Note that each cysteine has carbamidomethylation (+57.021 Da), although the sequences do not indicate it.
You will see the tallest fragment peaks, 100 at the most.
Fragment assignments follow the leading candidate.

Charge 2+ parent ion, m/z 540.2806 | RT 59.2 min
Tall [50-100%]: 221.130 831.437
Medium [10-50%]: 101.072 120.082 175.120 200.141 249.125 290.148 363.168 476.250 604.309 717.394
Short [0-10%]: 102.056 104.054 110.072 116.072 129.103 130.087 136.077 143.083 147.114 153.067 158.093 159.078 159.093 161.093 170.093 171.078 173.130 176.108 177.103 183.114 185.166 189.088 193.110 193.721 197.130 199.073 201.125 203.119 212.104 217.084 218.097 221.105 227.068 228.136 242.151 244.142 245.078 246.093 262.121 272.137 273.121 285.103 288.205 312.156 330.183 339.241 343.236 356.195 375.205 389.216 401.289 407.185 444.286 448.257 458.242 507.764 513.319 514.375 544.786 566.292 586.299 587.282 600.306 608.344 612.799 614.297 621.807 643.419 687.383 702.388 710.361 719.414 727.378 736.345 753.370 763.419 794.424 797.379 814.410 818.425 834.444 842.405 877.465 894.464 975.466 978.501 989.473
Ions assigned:
* 101.072 = imm(Q)
* 120.082 = imm(F)
* 158.093 = y1-NH3+
* 175.120 = y1+
* 200.141 = int NI-CO
* 221.130 = a2+
* 228.136 = int NI
* 242.151 = int IQ
* 249.125 = b2+
* 262.121 = int FN
* 272.137 = y2-H2O+
* 273.121 = y2-NH3+
* 290.148 = y2+
* 356.195 = int NIQ
* 363.168 = b3+
* 375.205 = int FNI
* 389.216 = y3+
* 448.257 = a4+
* 458.242 = b4-H2O+
* 476.250 = b4+
* 586.299 = b5-H2O+
* 587.282 = b5-NH3+
* 604.309 = b5+
* 717.394 = y6+
* 814.410 = y7-NH3+
* 831.437 = y7+
* 978.501 = y8+
Top candidate: TFNIQSVN(deam)R
Probability correct: 99%
Other possibilities: -
Modified residues: deamidation on N8
Calculated monoisotopic mass: 1078.5407 Da
Precursor mass error: +5.5 ppm
Source protein: Alpha-2-macroglobulin-like protein 1 (A2ML1, A8K2U0)
Neutral mass: 1078.547 Da

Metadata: Organism of origin: Homo sapiens. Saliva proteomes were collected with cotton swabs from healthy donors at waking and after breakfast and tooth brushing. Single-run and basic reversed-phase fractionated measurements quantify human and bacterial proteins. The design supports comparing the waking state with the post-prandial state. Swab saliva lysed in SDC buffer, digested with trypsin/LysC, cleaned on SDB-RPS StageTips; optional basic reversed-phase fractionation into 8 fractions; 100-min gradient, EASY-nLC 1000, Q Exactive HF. The sample: material: saliva; clinical group: healthy; fraction: 2. Digestion protease: trypsin. Fragmentation was carried out by HCD.